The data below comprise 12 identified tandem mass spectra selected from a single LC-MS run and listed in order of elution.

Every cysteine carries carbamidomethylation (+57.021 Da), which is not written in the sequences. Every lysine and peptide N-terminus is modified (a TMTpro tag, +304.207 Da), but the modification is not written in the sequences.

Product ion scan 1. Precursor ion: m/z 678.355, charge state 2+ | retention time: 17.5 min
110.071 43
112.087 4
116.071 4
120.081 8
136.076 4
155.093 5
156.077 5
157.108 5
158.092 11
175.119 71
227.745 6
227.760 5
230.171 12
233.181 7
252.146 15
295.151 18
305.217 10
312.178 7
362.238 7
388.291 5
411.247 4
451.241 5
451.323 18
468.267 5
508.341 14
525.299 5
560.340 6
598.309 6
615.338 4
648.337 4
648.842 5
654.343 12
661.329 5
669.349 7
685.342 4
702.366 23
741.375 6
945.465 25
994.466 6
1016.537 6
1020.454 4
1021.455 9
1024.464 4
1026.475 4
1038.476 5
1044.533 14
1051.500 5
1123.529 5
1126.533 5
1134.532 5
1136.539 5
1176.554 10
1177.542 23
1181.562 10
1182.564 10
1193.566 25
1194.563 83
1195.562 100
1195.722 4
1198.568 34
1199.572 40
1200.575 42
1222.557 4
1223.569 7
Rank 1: GYESFGVHR
Probability correct: 99%
Runners-up: none found
Annotation: 175.12 = y1 +R | 312.18 = y2 +H | 411.25 = y3 +V | 468.27 = y4 +G | 615.34 = y5 +F | 702.37 = y6 +S | 994.47 = y8 +YE | 362.24 = b1 +G | 525.30 = b2 +Y | 654.34 = b3 +E | 741.38 = b4 +S | 945.47 = b6 +FG | 1044.53 = b7 +V | 157.11 = y1-H2O | 158.09 = y1-NH3 | 295.15 = y2-NH3 | 451.24 = y4-NH3 | 598.31 = y5-NH3 | 685.34 = y6-NH3 | 1016.54 = a7 | 669.35 = prec-H2O++ | 110.07 = imm H | 112.09 = imm R-NH3 | 120.08 = imm F | 136.08 = imm Y | 305.22 = whole tag

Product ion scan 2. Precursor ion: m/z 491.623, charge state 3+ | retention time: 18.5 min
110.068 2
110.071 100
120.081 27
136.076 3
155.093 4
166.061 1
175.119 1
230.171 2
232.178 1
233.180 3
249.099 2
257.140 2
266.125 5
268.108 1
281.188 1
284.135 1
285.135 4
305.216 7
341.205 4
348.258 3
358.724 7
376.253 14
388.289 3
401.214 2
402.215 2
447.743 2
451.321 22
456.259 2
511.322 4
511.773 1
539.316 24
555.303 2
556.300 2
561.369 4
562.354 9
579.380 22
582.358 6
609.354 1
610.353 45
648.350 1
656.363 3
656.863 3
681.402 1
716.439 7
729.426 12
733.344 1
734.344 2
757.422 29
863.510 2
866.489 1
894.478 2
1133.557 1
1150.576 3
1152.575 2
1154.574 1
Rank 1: AYAFHQK
Probability correct: 99%
Runners-up: none found
Annotation: 451.32 = y1 +K | 579.38 = y2 +Q | 716.44 = y3 +H | 358.72 = y3++ | 863.51 = y4 +F | 376.25 = b1 +A | 539.32 = b2 +Y | 610.35 = b3 +A | 757.42 = b4 +F | 894.48 = b5 +H | 447.74 = b5++ | 511.77 = b6++ +Q | 561.37 = y2-H2O | 562.35 = y2-NH3 | 348.26 = a1 | 511.32 = a2 | 582.36 = a3 | 729.43 = a4 | 866.49 = a5 | 257.14 = int FH-CO | 266.13 = int HQ | 285.14 = int FH | 110.07 = imm H | 120.08 = imm F | 136.08 = imm Y | 305.22 = whole tag

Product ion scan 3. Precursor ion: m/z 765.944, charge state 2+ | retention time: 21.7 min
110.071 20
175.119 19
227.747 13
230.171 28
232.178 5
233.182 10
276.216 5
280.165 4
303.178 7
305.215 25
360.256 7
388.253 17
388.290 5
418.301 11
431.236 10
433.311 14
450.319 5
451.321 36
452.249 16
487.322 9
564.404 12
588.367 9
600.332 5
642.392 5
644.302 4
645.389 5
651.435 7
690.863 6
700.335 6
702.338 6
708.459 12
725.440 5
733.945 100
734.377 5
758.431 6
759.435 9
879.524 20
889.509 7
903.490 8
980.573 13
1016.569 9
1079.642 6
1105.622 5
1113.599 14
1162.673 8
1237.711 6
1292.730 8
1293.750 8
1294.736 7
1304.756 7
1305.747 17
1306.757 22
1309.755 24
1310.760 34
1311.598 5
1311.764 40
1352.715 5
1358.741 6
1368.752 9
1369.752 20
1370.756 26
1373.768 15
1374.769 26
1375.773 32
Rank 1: M[Oxidation]VTGNGSLK
Probability correct: 90%
Runners-up: none found
Annotation: 451.32 = y1 +K | 564.40 = y2 +L | 651.44 = y3 +S | 708.46 = y4 +G | 879.52 = y6 +GN | 980.57 = y7 +T | 1079.64 = y8 +V | 452.25 = b1 +M[Oxidation] | 433.31 = y1-H2O | 487.32 = b2-CH4SO | 588.37 = b3-CH4SO | 645.39 = b4-CH4SO | 759.44 = b5-CH4SO | 903.49 = b7-CH4SO | 1016.57 = b8-CH4SO | 733.95 = prec-CH4SO++ | 305.22 = whole tag

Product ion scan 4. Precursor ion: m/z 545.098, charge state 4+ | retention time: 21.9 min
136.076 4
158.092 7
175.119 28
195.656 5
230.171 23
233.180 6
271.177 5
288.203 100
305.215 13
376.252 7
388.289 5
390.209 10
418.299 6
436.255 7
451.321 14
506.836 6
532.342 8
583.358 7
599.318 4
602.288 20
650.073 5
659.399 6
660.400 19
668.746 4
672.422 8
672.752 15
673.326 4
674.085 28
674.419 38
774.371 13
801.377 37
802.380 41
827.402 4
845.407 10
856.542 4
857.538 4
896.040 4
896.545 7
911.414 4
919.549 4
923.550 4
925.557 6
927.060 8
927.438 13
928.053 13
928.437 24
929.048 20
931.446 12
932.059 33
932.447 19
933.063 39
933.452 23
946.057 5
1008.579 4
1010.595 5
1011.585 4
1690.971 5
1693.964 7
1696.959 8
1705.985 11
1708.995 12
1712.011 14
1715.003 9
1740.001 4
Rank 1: AKIEDEKK
Probability correct: 90%
Runners-up: none found
Annotation: 451.32 = y1 +K | 506.84 = y3++ +EK | 376.25 = b1 +A | 583.36 = b5++ | 305.22 = whole tag

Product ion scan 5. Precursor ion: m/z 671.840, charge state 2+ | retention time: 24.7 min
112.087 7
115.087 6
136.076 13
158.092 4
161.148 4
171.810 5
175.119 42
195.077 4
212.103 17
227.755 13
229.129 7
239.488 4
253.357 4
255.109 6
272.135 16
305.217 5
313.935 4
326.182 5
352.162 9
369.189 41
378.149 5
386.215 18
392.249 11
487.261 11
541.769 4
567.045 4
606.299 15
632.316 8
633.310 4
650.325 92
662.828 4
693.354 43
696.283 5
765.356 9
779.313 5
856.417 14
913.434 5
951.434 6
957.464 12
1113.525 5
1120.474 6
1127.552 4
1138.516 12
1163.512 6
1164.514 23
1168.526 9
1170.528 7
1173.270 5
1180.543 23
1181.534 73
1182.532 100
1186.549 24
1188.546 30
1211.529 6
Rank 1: SWDYTPNR
Probability correct: 99%
Runners-up: none found
Annotation: 175.12 = y1 +R | 386.22 = y3 +PN | 487.26 = y4 +T | 650.33 = y5 +Y | 765.36 = y6 +D | 951.43 = y7 +W | 392.25 = b1 +S | 693.35 = b3 +WD | 856.42 = b4 +Y | 957.46 = b5 +T | 158.09 = y1-NH3 | 272.14 = y2-NH3 | 369.19 = y3-NH3 | 632.32 = y5-H2O | 662.83 = prec-H2O++ | 212.10 = int PN | 112.09 = imm R-NH3 | 136.08 = imm Y

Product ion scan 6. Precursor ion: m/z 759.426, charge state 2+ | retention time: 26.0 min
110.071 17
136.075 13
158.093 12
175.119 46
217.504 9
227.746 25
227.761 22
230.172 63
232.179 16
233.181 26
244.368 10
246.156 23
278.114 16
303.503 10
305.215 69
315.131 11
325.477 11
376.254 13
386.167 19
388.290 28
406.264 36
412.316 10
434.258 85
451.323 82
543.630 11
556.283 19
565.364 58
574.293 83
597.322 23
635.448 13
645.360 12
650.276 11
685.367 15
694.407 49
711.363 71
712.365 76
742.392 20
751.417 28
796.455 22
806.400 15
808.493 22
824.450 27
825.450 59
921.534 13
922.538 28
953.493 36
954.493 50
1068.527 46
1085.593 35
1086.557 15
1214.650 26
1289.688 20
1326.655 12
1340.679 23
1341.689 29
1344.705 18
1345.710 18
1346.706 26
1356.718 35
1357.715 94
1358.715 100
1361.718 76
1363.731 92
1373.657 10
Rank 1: EYNIENK
Probability correct: 99%
Runners-up: none found
Annotation: 451.32 = y1 +K | 565.36 = y2 +N | 694.41 = y3 +E | 921.53 = y5 +NI | 434.26 = b1 +E | 597.32 = b2 +Y | 711.36 = b3 +N | 824.45 = b4 +I | 953.49 = b5 +E | 406.26 = a1 | 796.46 = a4 | 136.08 = imm Y | 305.22 = whole tag

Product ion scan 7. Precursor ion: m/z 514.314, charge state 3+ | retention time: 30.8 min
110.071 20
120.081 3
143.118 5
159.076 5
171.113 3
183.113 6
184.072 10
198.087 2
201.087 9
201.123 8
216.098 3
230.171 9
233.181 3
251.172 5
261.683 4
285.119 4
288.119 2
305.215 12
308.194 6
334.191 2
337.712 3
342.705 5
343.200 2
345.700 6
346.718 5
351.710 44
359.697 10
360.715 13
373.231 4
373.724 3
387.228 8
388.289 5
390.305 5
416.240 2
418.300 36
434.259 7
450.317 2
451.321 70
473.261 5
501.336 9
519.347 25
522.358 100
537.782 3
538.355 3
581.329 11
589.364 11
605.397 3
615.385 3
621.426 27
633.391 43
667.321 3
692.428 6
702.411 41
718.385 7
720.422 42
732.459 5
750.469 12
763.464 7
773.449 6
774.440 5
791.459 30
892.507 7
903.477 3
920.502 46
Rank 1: LTNSAEVAK
Probability correct: 99%
Runners-up: none found
Annotation: 451.32 = y1 +K | 522.36 = y2 +A | 261.68 = y2++ | 621.43 = y3 +V | 750.47 = y4 +E | 418.30 = b1 +L | 519.35 = b2 +T | 633.39 = b3 +N | 720.42 = b4 +S | 791.46 = b5 +A | 920.50 = b6 +E | 732.46 = y4-H2O | 501.34 = b2-H2O | 615.39 = b3-H2O | 702.41 = b4-H2O | 773.45 = b5-H2O | 774.44 = b5-NH3 | 903.48 = b6-NH3 | 390.31 = a1 | 605.40 = a3 | 692.43 = a4 | 763.46 = a5 | 892.51 = a6 | 143.12 = int VA-CO | 159.08 = int SA | 171.11 = int VA | 198.09 = int TN-H2O | 201.09 = int AE | 216.10 = int TN | 288.12 = int SAE | 305.22 = whole tag

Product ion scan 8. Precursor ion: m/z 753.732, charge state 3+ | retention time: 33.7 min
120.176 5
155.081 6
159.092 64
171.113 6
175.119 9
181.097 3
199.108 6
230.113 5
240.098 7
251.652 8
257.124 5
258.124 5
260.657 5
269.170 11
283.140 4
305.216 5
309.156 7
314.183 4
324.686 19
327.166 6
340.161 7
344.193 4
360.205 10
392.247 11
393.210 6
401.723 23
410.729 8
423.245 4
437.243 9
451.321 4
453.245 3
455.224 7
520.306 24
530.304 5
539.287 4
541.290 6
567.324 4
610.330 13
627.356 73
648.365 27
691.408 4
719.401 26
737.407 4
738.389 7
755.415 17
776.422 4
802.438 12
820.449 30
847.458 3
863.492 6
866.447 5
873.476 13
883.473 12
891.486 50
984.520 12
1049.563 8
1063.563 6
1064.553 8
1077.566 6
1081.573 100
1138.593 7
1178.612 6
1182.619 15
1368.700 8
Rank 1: SQQATAWTPTQQPGGQLR
Probability correct: 99%
Runners-up: none found
Annotation: 175.12 = y1 +R | 530.30 = y5 | 627.36 = y6 +P | 314.18 = y6++ | 755.42 = y7 +Q | 883.47 = y8 +Q | 984.52 = y9 +T | 1081.57 = y10 +P | 541.29 = y10++ | 1182.62 = y11 +T | 1368.70 = y12 +W | 392.25 = b1 +S | 520.31 = b2 +Q | 648.37 = b3 +Q | 719.40 = b4 +A | 820.45 = b5 +T | 891.49 = b6 +A | 1077.57 = b7 +W | 1178.61 = b8 +T | 610.33 = y6-NH3 | 738.39 = y7-NH3 | 866.45 = y8-NH3 | 1063.56 = y10-H2O | 1064.55 = y10-NH3 | 802.44 = b5-H2O | 873.48 = b6-H2O | 691.41 = a4 | 863.49 = a6 | 1049.56 = a7 | 155.08 = int PG | 171.11 = int TP-CO | 181.10 = int TP-H2O | 199.11 = int TP | 230.11 = int TQ | 257.12 = int QQ | 258.12 = int AW | 283.14 = int QPG | 309.16 = int PTQ-H2O | 327.17 = int PTQ | 340.16 = int QPGG | 453.25 = int PGGQL | 455.22 = int PTQQ | 159.09 = imm W | 305.22 = whole tag

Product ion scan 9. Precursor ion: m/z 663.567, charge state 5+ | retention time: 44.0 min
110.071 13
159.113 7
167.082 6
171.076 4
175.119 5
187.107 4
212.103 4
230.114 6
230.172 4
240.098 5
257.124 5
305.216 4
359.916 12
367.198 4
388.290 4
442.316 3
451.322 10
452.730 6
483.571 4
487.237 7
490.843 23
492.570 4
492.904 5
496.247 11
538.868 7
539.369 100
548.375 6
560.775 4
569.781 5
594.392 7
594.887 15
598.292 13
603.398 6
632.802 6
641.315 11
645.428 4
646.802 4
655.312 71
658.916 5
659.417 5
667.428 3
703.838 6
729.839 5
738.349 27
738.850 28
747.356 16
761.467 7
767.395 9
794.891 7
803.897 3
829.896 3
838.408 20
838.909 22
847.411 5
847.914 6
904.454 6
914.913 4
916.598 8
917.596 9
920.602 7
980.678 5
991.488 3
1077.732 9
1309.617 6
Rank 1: METTHSFGNPSISVSTQQPPKK
Probability correct: 99%
Runners-up: none found
Annotation: 451.32 = y1 +K | 442.32 = y2++ +K | 980.68 = y3 +P | 490.84 = y3++ | 1077.73 = y4 +P | 539.37 = y4++ | 359.92 = y4+++ | 603.40 = y5++ +Q | 667.43 = y6++ +Q | 761.47 = y8++ +ST | 767.40 = b4 | 904.45 = b5 +H | 452.73 = b5++ | 991.49 = b6 +S | 496.25 = b6++ | 569.78 = b7++ +F | 598.29 = b8++ +G | 1309.62 = b9 +N | 655.31 = b9++ | 703.84 = b10++ +P | 747.36 = b11++ +S | 803.90 = b12++ +I | 847.41 = b13++ +S | 594.89 = y5-NH3++ | 658.92 = y6-NH3++ | 487.24 = b6-H2O++ | 560.78 = b7-H2O++ | 646.80 = b9-NH3++ | 738.35 = b11-H2O++ | 738.85 = b11-NH3++ | 794.89 = b12-H2O++ | 838.41 = b13-H2O++ | 838.91 = b13-NH3++ | 159.11 = int SV-CO | 187.11 = int SV | 212.10 = int NP | 230.11 = int TQ | 257.12 = int QQ | 110.07 = imm H | 305.22 = whole tag | 659.42 = y6-NH3++ M+1 | 847.91 = b13++ M+1

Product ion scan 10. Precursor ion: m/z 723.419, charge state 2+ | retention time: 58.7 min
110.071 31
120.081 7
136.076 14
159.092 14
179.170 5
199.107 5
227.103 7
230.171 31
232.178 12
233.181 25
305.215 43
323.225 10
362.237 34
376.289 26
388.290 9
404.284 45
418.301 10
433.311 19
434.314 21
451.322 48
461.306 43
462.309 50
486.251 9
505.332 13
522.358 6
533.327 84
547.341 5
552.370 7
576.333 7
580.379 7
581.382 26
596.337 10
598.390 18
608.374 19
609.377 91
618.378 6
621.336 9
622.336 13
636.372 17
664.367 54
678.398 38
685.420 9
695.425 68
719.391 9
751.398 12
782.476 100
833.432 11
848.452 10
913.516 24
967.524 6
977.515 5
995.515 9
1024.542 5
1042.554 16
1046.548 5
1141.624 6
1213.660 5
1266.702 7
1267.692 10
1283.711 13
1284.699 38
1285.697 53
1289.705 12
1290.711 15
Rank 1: VEMPSFK
Probability correct: 99%
Runners-up: none found
Annotation: 451.32 = y1 +K | 598.39 = y2 +F | 685.42 = y3 +S | 782.48 = y4 +P | 913.52 = y5 +M | 1042.55 = y6 +E | 404.28 = b1 +V | 533.33 = b2 +E | 664.37 = b3 +M | 848.45 = b5 +PS | 995.52 = b6 +F | 433.31 = y1-H2O | 580.38 = y2-H2O | 1024.54 = y6-H2O | 977.52 = b6-H2O | 376.29 = a1 | 505.33 = a2 | 636.37 = a3 | 967.52 = a6 | 120.08 = imm F | 305.22 = whole tag

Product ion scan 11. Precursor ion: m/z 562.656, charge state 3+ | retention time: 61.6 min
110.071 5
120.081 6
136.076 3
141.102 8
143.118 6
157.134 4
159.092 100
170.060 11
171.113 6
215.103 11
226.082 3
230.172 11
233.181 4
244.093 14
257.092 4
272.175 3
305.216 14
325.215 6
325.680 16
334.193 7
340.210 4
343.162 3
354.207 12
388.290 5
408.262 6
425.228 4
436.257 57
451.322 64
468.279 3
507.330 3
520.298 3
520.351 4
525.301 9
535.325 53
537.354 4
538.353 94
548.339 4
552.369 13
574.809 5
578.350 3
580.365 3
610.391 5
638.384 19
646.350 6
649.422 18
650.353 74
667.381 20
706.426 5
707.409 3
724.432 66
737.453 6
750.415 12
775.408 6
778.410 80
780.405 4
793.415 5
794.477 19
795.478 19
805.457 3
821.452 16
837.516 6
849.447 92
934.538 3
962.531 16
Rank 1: MVDQAIWSK
Probability correct: 99%
Runners-up: none found
Annotation: 451.32 = y1 +K | 538.35 = y2 +S | 724.43 = y3 +W | 837.52 = y4 +I | 436.26 = b1 +M | 535.33 = b2 +V | 650.35 = b3 +D | 778.41 = b4 +Q | 849.45 = b5 +A | 962.53 = b6 +I | 706.43 = y3-H2O | 707.41 = y3-NH3 | 354.21 = y3-NH3++ | 408.26 = a1 | 507.33 = a2 | 750.42 = a4 | 821.45 = a5 | 934.54 = a6 | 215.10 = int VD | 244.09 = int DQ | 343.16 = int VDQ | 159.09 = imm W | 305.22 = whole tag

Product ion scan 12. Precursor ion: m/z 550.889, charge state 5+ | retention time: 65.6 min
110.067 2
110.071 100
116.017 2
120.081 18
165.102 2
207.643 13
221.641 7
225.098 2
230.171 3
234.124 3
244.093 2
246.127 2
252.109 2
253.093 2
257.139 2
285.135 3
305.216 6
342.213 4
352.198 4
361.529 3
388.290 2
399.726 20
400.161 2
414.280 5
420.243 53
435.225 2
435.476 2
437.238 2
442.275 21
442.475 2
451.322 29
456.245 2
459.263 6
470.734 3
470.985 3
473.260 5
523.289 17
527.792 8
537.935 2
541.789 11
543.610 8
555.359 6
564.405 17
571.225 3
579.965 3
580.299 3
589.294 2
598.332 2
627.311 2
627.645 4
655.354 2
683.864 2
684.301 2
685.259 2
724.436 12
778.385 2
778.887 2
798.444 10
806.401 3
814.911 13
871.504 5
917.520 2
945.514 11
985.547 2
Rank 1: HLQDFHLNGFDHNFCLK
Probability correct: 99%
Runners-up: none found
Annotation: 451.32 = y1 +K | 564.41 = y2 +L | 724.44 = y3 +C | 871.50 = y4 +F | 985.55 = y5 +N | 778.39 = y10++ | 442.28 = b1 +H | 221.64 = b1++ | 555.36 = b2 +L | 342.21 = b3++ +Q | 798.44 = b4 +D | 399.73 = b4++ | 945.51 = b5 +F | 473.26 = b5++ | 541.79 = b6++ +H | 361.53 = b6+++ | 598.33 = b7++ +L | 655.35 = b8++ +N | 437.24 = b8+++ | 683.86 = b9++ +G | 456.25 = b9+++ | 814.91 = b11++ +FD | 543.61 = b11+++ | 589.29 = b12+++ +H | 627.31 = b13+++ +N | 806.40 = b11-NH3++ | 414.28 = a1 | 917.52 = a5 | 225.10 = int DH-CO | 244.09 = int QD | 252.11 = int HN | 253.09 = int DH | 257.14 = int FH-CO | 285.14 = int FH | 400.16 = int DFH | 110.07 = imm H | 120.08 = imm F | 305.22 = whole tag | 627.65 = b13+++ M+1 | 778.89 = y10++ M+1

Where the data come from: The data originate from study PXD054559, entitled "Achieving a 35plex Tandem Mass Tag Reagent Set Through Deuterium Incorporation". The sample was taken from Homo sapiens. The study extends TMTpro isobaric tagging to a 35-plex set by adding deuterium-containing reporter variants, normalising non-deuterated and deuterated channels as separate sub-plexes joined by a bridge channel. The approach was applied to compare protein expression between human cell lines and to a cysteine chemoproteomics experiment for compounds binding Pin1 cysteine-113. The sample: material: cells. Digested with trypsin. Fragmentation used: HCD.